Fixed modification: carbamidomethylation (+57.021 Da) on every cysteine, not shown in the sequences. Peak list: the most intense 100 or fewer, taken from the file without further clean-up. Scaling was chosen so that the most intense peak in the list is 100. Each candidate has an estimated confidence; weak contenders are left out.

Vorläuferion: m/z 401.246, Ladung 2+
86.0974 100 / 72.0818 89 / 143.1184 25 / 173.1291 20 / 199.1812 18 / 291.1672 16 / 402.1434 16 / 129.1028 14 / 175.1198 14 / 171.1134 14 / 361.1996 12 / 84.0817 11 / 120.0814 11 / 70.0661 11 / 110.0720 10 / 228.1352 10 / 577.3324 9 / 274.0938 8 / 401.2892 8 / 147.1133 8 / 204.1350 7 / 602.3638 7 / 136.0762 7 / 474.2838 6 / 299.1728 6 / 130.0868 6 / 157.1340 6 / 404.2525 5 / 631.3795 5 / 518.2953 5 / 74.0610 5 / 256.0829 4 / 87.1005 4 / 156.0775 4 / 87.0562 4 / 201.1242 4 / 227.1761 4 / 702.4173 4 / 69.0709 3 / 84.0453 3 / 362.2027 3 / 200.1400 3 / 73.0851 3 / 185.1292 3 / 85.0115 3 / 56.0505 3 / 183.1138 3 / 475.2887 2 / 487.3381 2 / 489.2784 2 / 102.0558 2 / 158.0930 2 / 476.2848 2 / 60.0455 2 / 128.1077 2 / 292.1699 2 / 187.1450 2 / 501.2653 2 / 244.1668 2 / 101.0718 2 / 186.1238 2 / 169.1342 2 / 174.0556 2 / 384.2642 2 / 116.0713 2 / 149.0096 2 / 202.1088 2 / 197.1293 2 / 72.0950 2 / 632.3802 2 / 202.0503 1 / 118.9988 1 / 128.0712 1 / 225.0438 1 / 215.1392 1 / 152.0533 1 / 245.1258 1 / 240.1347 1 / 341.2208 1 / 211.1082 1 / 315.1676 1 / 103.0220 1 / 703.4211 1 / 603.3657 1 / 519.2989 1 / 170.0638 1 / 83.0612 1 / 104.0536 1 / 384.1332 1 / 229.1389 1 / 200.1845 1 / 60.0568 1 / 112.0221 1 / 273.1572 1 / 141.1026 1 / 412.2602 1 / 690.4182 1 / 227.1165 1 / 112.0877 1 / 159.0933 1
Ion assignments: 60.0455 (imm S); 72.0818 (imm V); 73.0851 (imm V iso1); 84.0817 (imm K-NH3); 86.0974 (imm L/I); 87.0562 (imm N); 87.1005 (imm L/I iso1); 129.1028 (y1-H2O); 130.0868 (y1-NH3); 143.1184 (a2); 147.1133 (y1); 157.1340 (int. AL-CO); 171.1134 (b2); 173.1291 (int. IS-CO); 183.1138 (int. IS-H2O); 185.1292 (int. AL); 186.1238 (y2-H2O); 200.1400 (int. LN-CO); 201.1242 (int. IS); 204.1350 (y2); 228.1352 (int. LN); 229.1389 (int. LN iso1); 273.1572 (y3-H2O); 291.1672 (y3); 292.1699 (y3 iso1); 299.1728 (int. ALN); 315.1676 (int. NIS); 341.2208 (int. LNI); 404.2525 (y4); 412.2602 (int. ALNI); 501.2653 (y5-NH3); 518.2953 (y5); 519.2989 (y5 iso1); 631.3795 (y6); 632.3802 (y6 iso1); 702.4173 (y7); 703.4211 (y7 iso1)
Likeliest peptide: VALNISGK (99%)
Calculated monoisotopic mass: 800.4756 Da
Matched intensity: 63%
Backbone bonds with an ion: 7 of 7
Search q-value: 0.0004
From protein: Exported protein (KsCSTR_00780, Q1PV56)
Residues: 97-104
Organism: Kuenenia stuttgartiensis
Order taken from the database: none

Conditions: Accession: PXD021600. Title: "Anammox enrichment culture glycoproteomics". The study's record names Candidatus Kuenenia stuttgartensis and Candidatus Brocadia sapporoensis. The peptides come from proteins digested with trypsin. The measurements used Q Exactive as the mass spectrometer and HCD for fragmentation.